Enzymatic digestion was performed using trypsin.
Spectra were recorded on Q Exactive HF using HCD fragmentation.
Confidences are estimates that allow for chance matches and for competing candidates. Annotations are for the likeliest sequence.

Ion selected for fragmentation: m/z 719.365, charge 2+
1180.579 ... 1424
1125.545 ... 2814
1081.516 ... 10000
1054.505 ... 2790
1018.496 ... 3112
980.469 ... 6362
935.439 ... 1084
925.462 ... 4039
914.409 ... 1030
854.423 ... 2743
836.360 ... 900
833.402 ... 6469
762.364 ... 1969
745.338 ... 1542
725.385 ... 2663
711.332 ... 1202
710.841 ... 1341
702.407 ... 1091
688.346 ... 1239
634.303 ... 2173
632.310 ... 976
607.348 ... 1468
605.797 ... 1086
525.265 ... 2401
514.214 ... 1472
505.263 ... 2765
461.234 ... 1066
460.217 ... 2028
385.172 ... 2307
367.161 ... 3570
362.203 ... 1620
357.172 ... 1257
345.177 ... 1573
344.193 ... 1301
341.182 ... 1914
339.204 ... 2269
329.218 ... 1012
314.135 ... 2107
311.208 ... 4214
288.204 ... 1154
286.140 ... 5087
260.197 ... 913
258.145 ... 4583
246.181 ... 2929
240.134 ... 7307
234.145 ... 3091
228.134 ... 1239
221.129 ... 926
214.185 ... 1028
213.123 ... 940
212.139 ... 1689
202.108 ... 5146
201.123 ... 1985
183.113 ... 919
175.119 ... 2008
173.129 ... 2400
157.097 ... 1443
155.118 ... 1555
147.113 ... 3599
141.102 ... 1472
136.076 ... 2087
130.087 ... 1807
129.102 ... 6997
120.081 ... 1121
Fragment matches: [(147.113, "y1"), (246.181, "y2"), (505.263, "y5"), (634.303, "y6"), (762.364, "y7"), (833.402, "y8"), (980.469, "y9"), (1081.516, "y10"), (1180.579, "y11"), (157.097, "b2"), (258.145, "b3"), (130.087, "y1-17"), (745.338, "y7-17"), (632.310, "y12-18^2"), (240.134, "b3-18"), (339.204, "b4-18"), (129.102, "a2"), (173.129, "internal TV-28"), (183.113, "internal TV-18"), (201.123, "internal TV"), (120.081, "imm(F)")]
Best candidate: VGTVTFAQEGSDVK
Match probability: 0.99
PTMs: none; Intensity explained: 46%; Backbone bonds with an ion: 10 of 13; Order not shown by the fragments: V1-G2, G10-D12